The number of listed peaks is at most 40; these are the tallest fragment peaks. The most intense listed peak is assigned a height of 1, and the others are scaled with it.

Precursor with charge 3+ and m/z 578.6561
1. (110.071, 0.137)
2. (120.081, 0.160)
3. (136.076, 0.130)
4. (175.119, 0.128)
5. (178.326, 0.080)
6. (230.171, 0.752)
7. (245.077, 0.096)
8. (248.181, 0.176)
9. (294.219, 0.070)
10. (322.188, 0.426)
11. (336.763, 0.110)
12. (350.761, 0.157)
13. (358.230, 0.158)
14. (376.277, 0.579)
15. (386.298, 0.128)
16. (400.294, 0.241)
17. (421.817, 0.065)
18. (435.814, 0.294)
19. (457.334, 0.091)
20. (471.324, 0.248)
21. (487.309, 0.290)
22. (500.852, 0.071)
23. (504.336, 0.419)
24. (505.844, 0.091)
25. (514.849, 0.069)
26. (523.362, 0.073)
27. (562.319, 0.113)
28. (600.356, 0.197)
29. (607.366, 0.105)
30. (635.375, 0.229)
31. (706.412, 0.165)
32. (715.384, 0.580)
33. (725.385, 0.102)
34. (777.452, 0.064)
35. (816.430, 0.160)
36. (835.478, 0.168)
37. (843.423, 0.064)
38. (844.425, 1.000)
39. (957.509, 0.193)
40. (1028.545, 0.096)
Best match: [TMT6plex]-QLEDELAAMQK[TMT6plex]
Posterior probability: 99%
Elemental formula: C69[13C]8H130N16[15N]2O24S
Calculated mass: 1732.9435 Da
Explained intensity: 59%
Bonds covered: 9 of 10
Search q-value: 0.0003
Neutral mass: 1732.946 Da
Order not fixed by the main ion series: L2-E3
Marked peaks: 230.171 (tag ion); 245.077 (int ED); 358.230 (b(1)); 376.277 (y(1)); 487.309 (y(2)-NH3); 504.336 (y(2)); 600.356 (b(3)); 635.375 (y(3)); 706.412 (y(4)); 715.384 (b(4)); 777.452 (y(5)); 816.430 (a(5)); 844.425 (b(5)); 957.509 (b(6)); 1028.545 (b(7))

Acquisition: Source organism: Homo sapiens. Experimental condition: material: lower extremity artery. Proteins were subjected to digestion with trypsin. MS instrument: TripleTOF 5600 | fragmentation: HCD.